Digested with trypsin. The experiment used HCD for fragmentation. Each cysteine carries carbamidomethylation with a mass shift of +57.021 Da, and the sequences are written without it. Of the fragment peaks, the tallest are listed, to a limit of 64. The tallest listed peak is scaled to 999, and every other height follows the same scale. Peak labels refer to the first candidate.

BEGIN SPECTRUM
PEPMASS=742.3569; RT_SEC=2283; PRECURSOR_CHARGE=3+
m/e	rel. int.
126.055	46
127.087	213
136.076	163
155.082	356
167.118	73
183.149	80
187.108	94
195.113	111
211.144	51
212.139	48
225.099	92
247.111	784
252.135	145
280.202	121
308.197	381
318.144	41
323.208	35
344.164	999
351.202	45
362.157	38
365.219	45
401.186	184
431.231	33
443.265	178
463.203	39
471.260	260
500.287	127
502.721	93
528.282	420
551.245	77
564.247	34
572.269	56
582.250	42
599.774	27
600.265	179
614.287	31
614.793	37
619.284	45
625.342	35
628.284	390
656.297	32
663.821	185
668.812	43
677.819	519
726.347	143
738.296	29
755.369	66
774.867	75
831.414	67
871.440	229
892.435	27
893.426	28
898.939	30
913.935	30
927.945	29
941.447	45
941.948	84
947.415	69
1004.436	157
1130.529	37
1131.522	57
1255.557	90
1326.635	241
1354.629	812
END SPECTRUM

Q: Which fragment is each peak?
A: 247.11 y2 +PM | 344.16 y3 +P | 401.19 y4 +G | 564.25 y5 +Y | 871.44 y8 +PPL | 225.10 b2 +SH | 362.16 b3 +H | 463.20 b4 +T | 600.27 b5 +H | 947.42 b8 +PSY | 1004.44 b9 +G | 502.72 b9 2+ | 551.25 b10 2+ +P | 599.77 b11 2+ +P | 1255.56 b12 +G | 628.28 b12 2+ | 1354.63 b13 +V | 677.82 b13 2+ | 726.35 b14 2+ +P | 774.87 b15 2+ +P | 831.41 b16 2+ +L | 582.25 b5-H2O | 619.28 b12-H2O 2+ | 668.81 b13-H2O 2+ | 572.27 a5 | 1326.64 a13 | 127.09 internal GP-CO | 155.08 internal GP | 167.12 internal PP-CO | 183.15 internal PL-CO | 195.11 internal PP | 211.14 internal PL | 252.14 internal GPP | 308.20 internal PPL | 318.14 internal YGP | 351.20 internal PPGV | 431.23 internal PLYG | 471.26 internal PPLY | 528.28 internal PPLYG | 136.08 imm(Y)

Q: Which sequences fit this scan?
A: SHHTHPSYGPPGVPPLYGPPM
Probability: 99%

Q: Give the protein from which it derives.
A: Segment polarity protein dishevelled homolog DVL-3 (DVL3, Q92997), residues 646 to 666.

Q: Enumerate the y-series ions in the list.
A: y2, y3, y4, y5 and y8.

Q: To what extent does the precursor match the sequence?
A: We calculate m/z 742.3581, so the error is -1.6 ppm.

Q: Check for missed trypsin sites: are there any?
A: None were missed.